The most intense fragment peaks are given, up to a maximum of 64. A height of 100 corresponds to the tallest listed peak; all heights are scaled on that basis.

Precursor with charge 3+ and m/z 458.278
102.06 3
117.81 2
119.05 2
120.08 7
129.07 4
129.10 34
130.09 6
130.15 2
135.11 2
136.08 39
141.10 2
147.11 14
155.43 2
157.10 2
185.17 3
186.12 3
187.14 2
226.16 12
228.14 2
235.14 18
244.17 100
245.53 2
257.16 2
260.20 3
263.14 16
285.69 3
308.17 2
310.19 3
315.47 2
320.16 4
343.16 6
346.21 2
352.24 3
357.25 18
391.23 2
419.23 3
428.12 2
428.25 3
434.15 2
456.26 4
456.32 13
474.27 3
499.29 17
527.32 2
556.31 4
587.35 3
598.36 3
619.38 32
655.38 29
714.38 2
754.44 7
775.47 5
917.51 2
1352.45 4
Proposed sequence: AGKLEVGVYVIPK [confident, 99%]
PTMs: none
Protein: Adenosylhomocysteinase (BJF96_g5168, A0A2J8F7L7)
Order not fixed by the main ion series: A1-G2, L4-E5
Peak identities:
- imm(E), 102.06
- b2, 129.07
- y1-H2O, 129.10
- y1-NH3, 130.09
- imm(Y), 136.08
- y1, 147.11
- internal VG, 157.10
- internal GK, 186.12
- y2-H2O, 226.16
- internal VY-CO, 235.14
- y2, 244.17
- b3, 257.16
- internal VY, 263.14
- y5(2+), 310.19
- internal GVY, 320.16
- b4-H2O, 352.24
- y3, 357.25
- internal VGVY, 419.23
- internal GKLE, 428.25
- y4, 456.32
- b5, 499.29
- b6, 598.36
- y5, 619.38
- b7, 655.38
- b8, 754.44
- y7, 775.47
- b9, 917.51

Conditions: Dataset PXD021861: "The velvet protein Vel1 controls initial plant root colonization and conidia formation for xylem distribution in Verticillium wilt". Sample: Verticillium dahliae JR2. The sample: strain: JR2; material: mycelium; medium: potato dextrose medium; time: 72 h growth; extract: GFP-Trap affinity pull-down. The proteins were cleaved with trypsin. Instrument of acquisition: Q Exactive HF. Multiply charged fragments may be listed at their singly charged m/z, since the data were charge-deconvoluted.